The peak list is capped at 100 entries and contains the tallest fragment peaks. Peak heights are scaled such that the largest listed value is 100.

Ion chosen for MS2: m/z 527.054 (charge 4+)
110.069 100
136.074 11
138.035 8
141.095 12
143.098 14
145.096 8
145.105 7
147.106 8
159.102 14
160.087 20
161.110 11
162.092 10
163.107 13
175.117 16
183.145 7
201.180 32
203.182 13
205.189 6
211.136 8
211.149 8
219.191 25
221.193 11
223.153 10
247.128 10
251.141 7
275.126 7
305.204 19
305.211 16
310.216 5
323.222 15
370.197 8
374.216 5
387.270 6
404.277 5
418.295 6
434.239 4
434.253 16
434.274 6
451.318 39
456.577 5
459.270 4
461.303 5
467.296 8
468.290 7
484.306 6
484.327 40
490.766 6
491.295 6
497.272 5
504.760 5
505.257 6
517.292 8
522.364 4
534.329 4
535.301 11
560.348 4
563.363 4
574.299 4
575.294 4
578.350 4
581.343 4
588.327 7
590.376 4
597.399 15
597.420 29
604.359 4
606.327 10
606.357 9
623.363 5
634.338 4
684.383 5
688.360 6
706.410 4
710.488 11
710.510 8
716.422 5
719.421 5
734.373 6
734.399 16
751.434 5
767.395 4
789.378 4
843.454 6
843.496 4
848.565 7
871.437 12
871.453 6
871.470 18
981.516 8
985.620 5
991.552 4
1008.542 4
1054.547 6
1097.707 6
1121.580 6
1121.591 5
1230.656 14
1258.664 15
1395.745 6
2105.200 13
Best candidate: [iTRAQ8plex]-ETAQHHLHHILPLVR [0.99]
Chemical formula: C88[13C]7H153N30[15N]O23
Theoretical neutral mass: 2104.1961 Da
Intensity explained: 35%
Bonds covered: 12 of 14
Source protein: N(6)-L-threonylcarbamoyladenine synthase (Ahy_A03g014794, A0A445DYX2)
Organism: Arachis hypogaea
Precursor neutral mass: 2104.187 Da
Assignments: 110.069 [imm(H)] | 175.117 [y1] | 305.211 [whole tag] | 387.270 [y3] | 434.253 [b1] | 467.296 [y4-NH3] | 484.327 [y4] | 504.760 [b6^2+] | 505.257 [b6^2+ iso1] | 517.292 [b2-H2O] | 535.301 [b2] | 578.350 [a3] | 588.327 [b3-H2O] | 597.399 [y5] | 710.488 [y6] | 734.399 [b4] | 843.454 [a5] | 871.453 [b5] | 1097.707 [y9] | 1121.591 [b7] | 1230.656 [a8] | 1258.664 [b8] | 1395.745 [b9] | 2105.200 [precursor]

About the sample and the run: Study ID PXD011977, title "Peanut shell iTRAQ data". The specimen is from Arachis hypogaea. Conditions of this sample: run type: fraction series; material: shell; extract: high-pH reversed-phase peptide fraction; itraq channels: mixed treatment conditions. The peptides result from digestion with trypsin. The measurements were made on TripleTOF 5600.